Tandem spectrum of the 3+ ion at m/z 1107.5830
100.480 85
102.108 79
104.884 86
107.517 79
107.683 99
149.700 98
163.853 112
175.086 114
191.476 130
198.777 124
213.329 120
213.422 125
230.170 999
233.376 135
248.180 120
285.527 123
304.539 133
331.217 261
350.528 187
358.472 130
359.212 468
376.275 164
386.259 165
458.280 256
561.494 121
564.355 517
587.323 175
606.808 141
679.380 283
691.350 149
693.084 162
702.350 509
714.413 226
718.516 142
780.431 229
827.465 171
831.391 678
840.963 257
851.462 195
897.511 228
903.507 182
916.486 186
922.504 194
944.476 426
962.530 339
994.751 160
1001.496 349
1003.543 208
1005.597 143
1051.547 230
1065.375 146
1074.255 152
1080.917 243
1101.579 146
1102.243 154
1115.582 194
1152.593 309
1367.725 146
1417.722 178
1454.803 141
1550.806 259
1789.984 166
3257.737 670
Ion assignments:
tag ion	230.170
a(1)	331.217
b(1)	359.212
y(1)	376.275
b(2)	458.280
y(3)	564.355
b(3)	587.323
y(4)	679.380
b(4)	702.350
y(5)	780.431
b(5)	831.391
b(11)^2	840.963
y(6)	851.462
b(12)^2	897.511
a(6)	916.486
y(7)	922.504
b(6)	944.476
b(7)	1001.496
y(8)	1051.547
prec-H2O^3	1101.579
y(9)	1152.593
y(21)^2	1367.725
Candidates, best first:
  (+229.16)-EVEDELGPK(+229.16)PQLEM(+15.99)VTEAATDTSK(+229.16) [confident, 99%]
Modified residues: a TMT 6/10/11-plex tag on the N-terminus, a TMT 6/10/11-plex tag on K9, oxidation on M14 and a TMT 6/10/11-plex tag on K24 | Theoretical neutral mass: 3319.7314 Da | Mass error: -1.3 ppm | Intensity explained: 52% | Protein match: Lon protease homolog, mitochondrial (Lonp1, Q8CGK3) | Precursor neutral mass: 3319.727 Da | Order taken from the database: P8-Q11, E13-V15, T22-S23

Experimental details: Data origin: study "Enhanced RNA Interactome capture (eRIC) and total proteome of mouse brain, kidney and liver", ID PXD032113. The sample material stems from Mus musculus. Conditions of this sample: strain: C57BL/6J; genotype: wild type. enzyme=trypsin. Spectra were acquired on Orbitrap Fusion Lumos.